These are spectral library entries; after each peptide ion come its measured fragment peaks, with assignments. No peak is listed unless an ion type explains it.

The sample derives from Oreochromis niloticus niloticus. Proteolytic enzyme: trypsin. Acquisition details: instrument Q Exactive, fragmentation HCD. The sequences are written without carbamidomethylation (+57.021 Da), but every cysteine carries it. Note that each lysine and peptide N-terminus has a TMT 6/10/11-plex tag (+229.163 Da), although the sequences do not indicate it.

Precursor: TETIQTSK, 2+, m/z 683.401
[230.170,1.00] [cleaved tag],[303.223,0.07] [a1],[331.217,0.13] [b1],
[376.275,0.35] [y1],[432.265,0.06] [a2],[460.260,0.20] [b2],
[463.307,0.13] [y2],[561.310,0.19] [b3],[564.355,0.14] [y3],
[674.394,0.21] [b4],[692.414,0.17] [y4],[802.451,0.11] [b5],
[805.497,0.07] [y5],[903.499,0.06] [b6],[1035.589,0.07] [y7]
Certainty: very strong